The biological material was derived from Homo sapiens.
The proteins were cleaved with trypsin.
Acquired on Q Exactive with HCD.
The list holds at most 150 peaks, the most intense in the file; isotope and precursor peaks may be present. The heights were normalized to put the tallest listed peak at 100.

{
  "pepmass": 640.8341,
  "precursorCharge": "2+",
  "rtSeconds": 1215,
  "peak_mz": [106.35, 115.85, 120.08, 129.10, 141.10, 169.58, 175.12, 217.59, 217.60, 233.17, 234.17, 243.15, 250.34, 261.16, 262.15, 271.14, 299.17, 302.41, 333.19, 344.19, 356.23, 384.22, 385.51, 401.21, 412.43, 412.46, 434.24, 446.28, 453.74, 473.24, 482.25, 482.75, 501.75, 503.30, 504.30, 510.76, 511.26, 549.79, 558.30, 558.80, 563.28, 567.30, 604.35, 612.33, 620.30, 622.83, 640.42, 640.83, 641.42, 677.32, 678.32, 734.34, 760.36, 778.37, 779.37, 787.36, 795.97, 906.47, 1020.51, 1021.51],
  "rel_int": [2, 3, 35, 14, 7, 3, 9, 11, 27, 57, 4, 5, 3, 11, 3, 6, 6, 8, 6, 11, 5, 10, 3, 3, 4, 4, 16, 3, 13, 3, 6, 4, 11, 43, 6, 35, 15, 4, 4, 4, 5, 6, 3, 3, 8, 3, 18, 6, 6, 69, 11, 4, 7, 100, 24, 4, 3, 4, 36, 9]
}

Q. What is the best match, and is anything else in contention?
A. FLK[+114.0429]TGGETASR (prob. 0.99)

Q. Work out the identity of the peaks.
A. 120.08 Imm-F | 175.12 y1 | 233.17 a2 | 234.17 a2 M+1 | 261.16 b2 | 262.15 y2 | 333.19 y3 | 344.19 int. K[+114.0429]T | 356.23 int. LK[+114.0429] | 401.21 int. K[+114.0429]TG | 434.24 y4 | 501.75 b9-NH3²⁺ | 503.30 b3 | 504.30 b3 M+1 | 510.76 y9²⁺ | 511.26 y9²⁺ M+1 | 558.30 y10-H2O²⁺ | 558.80 y10-H2O²⁺ M+1 | 563.28 y5 | 567.30 y10²⁺ | 604.35 b4 | 620.30 y6 | 640.83 p²⁺ | 677.32 y7 | 678.32 y7 M+1 | 760.36 y8-H2O | 778.37 y8 | 779.37 y8 M+1 | 1020.51 y9 | 1021.51 y9 M+1

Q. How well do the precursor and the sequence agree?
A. Computed m/z 640.8333, giving +1.2 ppm error.